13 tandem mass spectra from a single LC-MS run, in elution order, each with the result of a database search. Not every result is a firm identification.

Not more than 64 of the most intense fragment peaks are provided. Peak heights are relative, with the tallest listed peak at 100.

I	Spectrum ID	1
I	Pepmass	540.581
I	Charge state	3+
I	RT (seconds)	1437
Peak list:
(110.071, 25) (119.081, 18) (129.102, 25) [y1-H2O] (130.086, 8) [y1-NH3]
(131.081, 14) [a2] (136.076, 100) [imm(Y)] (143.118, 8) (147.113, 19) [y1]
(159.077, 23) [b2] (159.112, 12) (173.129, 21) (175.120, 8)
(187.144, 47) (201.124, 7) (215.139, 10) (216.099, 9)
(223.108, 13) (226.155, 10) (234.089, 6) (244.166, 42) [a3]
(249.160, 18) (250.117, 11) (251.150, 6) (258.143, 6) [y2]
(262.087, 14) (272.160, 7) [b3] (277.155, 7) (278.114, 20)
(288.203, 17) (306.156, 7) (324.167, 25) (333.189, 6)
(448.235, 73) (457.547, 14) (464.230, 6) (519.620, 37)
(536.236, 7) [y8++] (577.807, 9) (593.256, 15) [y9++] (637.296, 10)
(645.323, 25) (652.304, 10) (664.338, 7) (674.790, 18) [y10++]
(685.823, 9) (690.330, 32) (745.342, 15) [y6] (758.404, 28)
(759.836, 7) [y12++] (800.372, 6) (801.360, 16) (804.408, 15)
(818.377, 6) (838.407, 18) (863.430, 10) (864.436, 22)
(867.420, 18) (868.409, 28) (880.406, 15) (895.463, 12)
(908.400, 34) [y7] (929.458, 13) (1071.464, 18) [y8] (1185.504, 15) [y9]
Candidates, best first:
1. TGLYNYYDDEKE[Dehydrated]K | 0.30
2. TGLYNYYD[Dehydrated]DEKEK | 0.25
3. TGLYNYYDD[Dehydrated]EKEK | 0.25
4. TGLYNYYDDE[Dehydrated]KEK | 0.05

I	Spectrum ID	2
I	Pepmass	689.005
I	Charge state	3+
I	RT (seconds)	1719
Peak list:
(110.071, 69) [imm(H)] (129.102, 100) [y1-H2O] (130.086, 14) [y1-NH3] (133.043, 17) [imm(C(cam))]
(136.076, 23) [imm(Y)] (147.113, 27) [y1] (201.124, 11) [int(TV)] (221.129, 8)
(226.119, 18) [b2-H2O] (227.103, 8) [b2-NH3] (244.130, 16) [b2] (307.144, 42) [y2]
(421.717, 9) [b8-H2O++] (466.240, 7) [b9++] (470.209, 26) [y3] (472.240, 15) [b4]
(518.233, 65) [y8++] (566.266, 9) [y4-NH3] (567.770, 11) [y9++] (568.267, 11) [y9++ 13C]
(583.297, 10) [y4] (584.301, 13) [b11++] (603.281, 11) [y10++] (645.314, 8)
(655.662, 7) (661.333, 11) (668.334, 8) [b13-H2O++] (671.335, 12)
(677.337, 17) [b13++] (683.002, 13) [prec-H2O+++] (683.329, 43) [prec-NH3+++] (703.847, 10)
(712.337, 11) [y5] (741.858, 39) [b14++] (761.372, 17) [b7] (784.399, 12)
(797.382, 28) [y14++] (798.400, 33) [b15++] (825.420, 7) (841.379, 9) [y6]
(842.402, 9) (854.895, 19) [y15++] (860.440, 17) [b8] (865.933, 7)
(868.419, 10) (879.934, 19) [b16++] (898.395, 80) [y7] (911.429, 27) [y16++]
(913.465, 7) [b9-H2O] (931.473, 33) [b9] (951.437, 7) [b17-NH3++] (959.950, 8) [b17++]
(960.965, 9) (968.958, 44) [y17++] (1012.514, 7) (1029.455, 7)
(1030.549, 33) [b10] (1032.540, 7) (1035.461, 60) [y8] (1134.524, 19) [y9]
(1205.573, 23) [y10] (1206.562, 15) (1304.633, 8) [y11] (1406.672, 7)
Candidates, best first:
1. KN[Deamidated]LDSTTVAVHGEEIYC[Carbamidomethyl]K | 0.99
Intensity explained: 88%

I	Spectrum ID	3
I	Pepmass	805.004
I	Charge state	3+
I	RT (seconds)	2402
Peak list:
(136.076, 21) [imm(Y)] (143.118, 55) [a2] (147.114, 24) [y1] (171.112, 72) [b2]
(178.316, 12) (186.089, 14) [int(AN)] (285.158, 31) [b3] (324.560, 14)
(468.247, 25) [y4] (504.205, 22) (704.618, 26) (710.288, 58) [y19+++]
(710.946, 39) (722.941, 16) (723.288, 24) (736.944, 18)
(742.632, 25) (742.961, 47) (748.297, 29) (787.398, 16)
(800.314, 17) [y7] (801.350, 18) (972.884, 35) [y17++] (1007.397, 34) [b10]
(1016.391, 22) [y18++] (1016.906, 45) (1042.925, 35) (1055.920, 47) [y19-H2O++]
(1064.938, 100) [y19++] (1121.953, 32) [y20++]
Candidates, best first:
1. VANPSGNLTDTYVQDC[Carbamidomethyl]GDGTYK, carrying a calcium ion in place of two protons (+37.947 Da) at an undetermined site | 0.40
2. another sequence or form | 0.60

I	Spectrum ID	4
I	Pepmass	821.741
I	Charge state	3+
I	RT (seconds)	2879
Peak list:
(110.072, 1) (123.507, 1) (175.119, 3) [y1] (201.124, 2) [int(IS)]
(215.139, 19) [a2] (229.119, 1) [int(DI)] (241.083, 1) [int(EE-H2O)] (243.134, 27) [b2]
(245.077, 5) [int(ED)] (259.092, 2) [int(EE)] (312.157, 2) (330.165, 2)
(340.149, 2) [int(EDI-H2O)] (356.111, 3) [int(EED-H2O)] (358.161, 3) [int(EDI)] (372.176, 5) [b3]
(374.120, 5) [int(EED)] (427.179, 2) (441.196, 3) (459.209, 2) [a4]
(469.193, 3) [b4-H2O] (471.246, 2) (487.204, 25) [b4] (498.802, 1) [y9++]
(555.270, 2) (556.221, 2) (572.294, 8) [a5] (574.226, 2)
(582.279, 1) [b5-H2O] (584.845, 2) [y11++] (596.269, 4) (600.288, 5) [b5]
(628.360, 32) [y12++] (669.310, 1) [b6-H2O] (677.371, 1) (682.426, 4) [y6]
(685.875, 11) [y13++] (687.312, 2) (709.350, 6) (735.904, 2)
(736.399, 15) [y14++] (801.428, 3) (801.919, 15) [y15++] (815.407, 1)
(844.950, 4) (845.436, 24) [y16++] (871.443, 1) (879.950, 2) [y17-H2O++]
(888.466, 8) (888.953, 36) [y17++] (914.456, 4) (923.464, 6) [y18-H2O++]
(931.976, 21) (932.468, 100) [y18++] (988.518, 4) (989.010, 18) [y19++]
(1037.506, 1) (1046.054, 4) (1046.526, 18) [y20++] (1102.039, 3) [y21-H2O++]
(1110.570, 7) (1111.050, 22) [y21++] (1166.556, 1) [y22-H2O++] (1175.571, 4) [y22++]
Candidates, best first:
1. LEEDISSSMTN[Deamidated]STAASRPPVTLR | 0.99
Intensity explained: 83%

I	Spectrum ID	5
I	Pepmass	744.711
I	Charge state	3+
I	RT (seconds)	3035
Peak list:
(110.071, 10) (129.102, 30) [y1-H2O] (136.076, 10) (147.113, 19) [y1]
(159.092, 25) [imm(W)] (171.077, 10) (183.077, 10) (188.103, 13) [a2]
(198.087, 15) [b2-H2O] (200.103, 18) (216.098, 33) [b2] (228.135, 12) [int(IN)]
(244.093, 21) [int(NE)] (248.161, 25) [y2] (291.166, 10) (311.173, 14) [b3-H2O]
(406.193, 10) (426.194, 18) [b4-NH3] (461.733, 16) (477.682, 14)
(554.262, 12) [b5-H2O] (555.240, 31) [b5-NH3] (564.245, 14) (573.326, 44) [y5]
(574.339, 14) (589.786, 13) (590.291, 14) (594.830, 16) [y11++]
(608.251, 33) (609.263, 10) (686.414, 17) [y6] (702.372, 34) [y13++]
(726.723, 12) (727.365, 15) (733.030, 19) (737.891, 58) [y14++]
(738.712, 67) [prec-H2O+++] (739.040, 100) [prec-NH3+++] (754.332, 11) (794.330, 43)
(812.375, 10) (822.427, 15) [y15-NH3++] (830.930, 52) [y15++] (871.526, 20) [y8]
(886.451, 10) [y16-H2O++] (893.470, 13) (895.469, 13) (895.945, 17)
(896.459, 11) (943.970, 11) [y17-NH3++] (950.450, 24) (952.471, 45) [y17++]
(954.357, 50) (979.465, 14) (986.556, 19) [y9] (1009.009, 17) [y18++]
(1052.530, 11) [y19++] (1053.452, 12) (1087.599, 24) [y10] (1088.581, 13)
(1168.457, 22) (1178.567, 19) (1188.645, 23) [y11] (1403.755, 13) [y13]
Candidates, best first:
1. QSINEWASQTTDGKLPEVTK | 0.99
Intensity explained: 62%

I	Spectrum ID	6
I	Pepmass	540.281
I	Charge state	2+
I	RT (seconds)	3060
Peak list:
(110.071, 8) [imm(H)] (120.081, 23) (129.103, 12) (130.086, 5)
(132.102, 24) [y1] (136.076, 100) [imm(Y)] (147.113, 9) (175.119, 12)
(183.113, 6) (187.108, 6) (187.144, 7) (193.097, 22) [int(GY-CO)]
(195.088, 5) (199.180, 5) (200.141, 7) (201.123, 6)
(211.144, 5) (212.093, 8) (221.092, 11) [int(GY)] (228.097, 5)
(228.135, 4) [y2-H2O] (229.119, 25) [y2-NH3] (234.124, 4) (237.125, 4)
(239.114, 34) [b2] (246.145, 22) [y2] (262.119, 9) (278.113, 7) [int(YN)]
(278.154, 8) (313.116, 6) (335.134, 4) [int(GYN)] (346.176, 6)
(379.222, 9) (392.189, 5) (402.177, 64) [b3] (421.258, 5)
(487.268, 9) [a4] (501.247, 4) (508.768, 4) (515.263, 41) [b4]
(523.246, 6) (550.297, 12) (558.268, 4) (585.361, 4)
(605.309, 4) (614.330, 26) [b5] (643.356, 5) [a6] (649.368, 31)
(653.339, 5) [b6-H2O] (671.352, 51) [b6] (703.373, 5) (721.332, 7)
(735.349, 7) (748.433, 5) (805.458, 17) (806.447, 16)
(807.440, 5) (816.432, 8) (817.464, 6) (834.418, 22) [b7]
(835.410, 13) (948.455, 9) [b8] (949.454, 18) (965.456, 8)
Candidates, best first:
1. THYIVGYNL | 0.99
Intensity explained: 58%

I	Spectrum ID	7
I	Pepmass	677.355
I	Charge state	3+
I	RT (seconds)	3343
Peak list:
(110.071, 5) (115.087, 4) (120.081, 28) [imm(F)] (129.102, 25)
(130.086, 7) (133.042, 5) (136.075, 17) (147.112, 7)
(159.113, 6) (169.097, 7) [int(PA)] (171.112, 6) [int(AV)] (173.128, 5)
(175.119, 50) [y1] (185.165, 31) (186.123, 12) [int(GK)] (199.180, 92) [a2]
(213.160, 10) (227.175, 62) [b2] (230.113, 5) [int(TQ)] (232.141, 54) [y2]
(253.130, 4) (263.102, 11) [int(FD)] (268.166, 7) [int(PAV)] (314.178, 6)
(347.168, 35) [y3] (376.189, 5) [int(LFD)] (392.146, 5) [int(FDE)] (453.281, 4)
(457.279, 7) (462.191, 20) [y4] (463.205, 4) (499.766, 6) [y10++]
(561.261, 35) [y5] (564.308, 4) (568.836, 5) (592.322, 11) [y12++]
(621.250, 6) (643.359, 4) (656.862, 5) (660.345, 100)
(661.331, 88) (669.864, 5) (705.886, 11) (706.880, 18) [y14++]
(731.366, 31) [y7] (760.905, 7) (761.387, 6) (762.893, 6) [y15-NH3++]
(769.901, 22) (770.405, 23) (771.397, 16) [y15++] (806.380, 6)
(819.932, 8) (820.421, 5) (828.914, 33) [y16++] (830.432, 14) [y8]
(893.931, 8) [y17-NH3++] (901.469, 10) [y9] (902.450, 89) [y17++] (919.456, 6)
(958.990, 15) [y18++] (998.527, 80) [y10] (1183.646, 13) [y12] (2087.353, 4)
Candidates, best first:
1. LLFDETQGKPAVAVVDN[Deamidated]GR | 0.99
Intensity explained: 63%

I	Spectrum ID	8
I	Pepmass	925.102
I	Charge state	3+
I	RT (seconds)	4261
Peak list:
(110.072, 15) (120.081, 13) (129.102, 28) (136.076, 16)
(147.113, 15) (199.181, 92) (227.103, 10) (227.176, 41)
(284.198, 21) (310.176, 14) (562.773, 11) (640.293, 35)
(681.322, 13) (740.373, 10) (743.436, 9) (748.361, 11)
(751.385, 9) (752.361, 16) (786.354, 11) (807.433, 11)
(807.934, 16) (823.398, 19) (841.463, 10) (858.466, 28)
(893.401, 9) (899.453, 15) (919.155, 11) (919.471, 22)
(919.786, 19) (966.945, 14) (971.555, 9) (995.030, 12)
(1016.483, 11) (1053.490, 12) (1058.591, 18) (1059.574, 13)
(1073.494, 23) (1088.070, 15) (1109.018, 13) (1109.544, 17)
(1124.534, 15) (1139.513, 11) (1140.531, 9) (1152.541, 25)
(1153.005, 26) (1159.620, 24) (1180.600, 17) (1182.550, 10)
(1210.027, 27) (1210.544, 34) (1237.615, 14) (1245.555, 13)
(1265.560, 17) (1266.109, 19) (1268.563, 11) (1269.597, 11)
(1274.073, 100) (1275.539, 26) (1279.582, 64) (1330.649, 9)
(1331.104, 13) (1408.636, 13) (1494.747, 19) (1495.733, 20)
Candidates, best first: no reliable match

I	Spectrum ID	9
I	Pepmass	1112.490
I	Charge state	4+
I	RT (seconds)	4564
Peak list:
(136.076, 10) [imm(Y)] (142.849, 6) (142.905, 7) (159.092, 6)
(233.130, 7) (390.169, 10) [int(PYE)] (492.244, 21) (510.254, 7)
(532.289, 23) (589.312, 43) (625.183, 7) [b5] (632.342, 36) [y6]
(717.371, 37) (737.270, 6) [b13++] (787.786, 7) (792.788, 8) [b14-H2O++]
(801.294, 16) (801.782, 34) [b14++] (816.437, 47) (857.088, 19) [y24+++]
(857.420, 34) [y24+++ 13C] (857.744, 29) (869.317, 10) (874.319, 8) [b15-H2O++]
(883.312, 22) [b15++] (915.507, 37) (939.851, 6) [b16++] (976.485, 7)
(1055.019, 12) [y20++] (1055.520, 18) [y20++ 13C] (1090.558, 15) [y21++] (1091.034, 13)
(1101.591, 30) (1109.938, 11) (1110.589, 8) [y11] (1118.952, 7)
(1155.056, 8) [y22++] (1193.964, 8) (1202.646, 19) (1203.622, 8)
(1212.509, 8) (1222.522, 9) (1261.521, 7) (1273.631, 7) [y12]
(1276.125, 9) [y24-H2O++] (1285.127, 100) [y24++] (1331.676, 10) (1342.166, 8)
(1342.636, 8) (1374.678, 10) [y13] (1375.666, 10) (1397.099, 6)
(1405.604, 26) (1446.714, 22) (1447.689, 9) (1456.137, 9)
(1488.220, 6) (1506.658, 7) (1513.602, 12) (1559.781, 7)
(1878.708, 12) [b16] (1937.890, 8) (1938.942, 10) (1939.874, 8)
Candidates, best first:
1. MSC[Carbamidomethyl]MDN[Deamidated]KDGSC[Carbamidomethyl]SVEYIPYEAGTYSLNVTYGGHQVPGSPFK | 0.75
2. another sequence or form | 0.25

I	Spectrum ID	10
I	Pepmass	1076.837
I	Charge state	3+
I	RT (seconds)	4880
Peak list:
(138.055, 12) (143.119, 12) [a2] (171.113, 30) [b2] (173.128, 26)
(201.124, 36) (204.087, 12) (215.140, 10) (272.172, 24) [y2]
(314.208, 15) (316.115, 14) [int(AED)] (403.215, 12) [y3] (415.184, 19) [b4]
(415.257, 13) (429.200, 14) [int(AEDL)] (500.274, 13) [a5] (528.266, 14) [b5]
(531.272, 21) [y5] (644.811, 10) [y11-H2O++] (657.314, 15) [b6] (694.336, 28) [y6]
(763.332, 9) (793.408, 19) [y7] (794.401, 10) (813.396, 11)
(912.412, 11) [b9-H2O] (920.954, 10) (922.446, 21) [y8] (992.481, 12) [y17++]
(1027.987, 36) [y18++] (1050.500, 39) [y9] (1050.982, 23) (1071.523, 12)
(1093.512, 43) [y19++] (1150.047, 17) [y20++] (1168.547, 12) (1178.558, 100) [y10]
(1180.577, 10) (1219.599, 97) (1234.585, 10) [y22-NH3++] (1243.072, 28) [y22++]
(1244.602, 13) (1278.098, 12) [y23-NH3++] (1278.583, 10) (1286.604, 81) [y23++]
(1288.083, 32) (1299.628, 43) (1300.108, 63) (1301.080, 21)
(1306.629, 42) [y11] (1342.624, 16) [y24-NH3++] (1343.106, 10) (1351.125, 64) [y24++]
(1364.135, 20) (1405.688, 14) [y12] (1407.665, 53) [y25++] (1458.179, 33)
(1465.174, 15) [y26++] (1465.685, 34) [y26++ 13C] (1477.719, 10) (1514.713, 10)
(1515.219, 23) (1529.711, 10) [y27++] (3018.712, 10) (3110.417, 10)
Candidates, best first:
1. VAEDLESEGLMAEEVQAVQQQEVYGAMPR with a sodium ion in place of a proton (+21.982 Da); the site is not settled | 0.90

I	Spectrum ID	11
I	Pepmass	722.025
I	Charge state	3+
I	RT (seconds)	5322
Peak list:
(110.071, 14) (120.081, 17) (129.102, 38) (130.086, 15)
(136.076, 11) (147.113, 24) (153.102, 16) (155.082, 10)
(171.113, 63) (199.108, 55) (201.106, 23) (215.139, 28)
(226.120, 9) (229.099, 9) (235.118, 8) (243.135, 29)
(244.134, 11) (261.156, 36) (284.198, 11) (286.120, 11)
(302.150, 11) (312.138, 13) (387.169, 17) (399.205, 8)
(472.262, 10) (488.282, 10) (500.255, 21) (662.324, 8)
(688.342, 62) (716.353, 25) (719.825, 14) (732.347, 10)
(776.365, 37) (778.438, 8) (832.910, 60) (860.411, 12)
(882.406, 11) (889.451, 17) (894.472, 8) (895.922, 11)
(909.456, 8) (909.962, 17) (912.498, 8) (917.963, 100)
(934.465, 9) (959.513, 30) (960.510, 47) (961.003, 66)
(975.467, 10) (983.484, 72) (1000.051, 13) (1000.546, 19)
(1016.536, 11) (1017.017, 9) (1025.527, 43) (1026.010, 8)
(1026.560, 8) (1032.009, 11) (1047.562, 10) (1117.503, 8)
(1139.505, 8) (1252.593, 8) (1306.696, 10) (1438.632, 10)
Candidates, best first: unidentified

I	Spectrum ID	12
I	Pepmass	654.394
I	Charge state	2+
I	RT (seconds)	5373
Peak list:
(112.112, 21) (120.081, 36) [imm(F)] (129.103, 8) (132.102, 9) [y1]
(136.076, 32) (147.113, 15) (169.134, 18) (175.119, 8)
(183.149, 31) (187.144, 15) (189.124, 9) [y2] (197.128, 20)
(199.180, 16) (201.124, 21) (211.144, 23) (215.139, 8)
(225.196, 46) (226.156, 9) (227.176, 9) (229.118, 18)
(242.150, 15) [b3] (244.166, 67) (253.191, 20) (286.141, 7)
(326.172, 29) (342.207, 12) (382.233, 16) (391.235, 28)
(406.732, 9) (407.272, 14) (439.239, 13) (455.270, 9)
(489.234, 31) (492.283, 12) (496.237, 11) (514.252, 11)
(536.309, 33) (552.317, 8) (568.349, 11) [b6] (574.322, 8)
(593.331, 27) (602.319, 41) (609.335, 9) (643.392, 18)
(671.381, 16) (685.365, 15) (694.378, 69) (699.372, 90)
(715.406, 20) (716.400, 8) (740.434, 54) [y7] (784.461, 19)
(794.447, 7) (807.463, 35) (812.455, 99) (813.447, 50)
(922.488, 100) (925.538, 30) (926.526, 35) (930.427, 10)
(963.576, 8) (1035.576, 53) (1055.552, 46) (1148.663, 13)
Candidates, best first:
1. GALINVPPPFLGL | 0.65
2. another sequence or form | 0.35

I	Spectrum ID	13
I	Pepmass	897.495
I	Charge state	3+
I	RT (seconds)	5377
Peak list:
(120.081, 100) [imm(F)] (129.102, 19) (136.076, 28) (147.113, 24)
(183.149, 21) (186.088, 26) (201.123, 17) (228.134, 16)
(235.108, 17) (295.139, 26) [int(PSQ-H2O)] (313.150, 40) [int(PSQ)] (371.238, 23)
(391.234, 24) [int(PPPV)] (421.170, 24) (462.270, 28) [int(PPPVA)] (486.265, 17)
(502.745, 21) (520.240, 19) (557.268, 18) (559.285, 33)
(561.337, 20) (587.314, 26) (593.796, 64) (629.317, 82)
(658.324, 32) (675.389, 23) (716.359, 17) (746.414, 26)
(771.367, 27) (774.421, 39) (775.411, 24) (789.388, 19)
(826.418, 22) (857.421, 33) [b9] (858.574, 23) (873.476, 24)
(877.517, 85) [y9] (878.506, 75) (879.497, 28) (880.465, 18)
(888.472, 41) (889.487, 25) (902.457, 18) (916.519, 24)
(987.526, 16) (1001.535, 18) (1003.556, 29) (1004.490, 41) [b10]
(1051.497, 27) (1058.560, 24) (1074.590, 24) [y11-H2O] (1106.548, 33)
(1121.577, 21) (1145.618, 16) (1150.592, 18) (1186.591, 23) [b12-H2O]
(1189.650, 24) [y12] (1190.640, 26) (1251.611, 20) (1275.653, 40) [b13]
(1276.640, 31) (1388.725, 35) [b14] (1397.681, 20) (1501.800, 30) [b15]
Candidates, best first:
1. FGPSQTPAAFLSALLPSQPPPVAVNAL | 0.60
2. another sequence or form | 0.40

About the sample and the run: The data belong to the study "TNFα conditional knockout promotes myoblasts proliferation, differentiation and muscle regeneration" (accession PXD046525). The sample is from Mus musculus. Experimental condition: material: primary myoblasts; genotype: floxed control (Tnf flox); time: 2 days differentiation; extract: nuclear protein fraction. Peptides were generated by digestion with trypsin. MS instrument: Orbitrap Exploris 480 | fragmentation: HCD.